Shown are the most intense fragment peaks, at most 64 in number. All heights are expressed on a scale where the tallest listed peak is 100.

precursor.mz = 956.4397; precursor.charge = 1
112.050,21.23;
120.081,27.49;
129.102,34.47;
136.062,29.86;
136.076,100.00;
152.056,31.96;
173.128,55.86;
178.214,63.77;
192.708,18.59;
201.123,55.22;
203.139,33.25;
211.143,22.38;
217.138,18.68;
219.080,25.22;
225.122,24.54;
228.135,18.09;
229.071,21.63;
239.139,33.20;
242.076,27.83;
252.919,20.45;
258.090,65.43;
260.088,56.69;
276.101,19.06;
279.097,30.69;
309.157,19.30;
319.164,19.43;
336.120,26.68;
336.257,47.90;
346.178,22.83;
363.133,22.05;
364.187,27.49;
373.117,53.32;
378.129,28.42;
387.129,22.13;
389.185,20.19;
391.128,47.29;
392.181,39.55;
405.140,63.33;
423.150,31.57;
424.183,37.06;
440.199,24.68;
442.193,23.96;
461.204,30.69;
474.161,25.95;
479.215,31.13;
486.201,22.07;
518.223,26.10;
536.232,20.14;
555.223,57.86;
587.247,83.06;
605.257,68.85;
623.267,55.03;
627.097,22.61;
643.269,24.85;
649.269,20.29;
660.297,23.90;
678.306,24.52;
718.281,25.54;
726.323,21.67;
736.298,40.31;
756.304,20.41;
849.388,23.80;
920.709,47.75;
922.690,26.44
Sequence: SLYDGSMLA
P(correct): 0.99
Alternative assignments: none
PTMs: none; Formula: C41H65N9O15S; Theoretical neutral mass: 955.4321 Da; Share of listed intensity explained: 41%; Bond coverage: 6 of 8; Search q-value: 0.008; Organism: Homo sapiens
Peak labels:
  203.139 y2
  201.123 b2
  364.187 b3
  479.215 b4
  536.232 b5
  623.267 b6
  461.204 b4-H2O
  518.223 b5-H2O
  605.257 b6-H2O
  736.298 b7-H2O
  849.388 b8-H2O
  173.128 a2
  242.076 internal DGS-H2O
  258.090 internal GSM-H2O
  260.088 internal DGS
  276.101 internal GSM
  336.120 internal YDG
  389.185 internal GSML
  391.128 internal DGSM
  392.181 internal LYD
  423.150 internal YDGS
  136.076 imm Y

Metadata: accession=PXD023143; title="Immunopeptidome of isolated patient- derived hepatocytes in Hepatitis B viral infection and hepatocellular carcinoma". The origin of the sample is Homo sapiens. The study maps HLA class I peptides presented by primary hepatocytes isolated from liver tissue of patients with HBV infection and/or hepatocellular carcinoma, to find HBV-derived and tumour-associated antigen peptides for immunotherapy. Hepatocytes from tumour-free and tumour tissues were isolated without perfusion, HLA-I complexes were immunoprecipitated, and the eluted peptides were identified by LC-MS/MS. Experimental condition: extract: HLA-I bound peptides (immunoprecipitation). The peptides were measured without protease digestion. Instrument used: Orbitrap Fusion Lumos. Fragmentation used: HCD.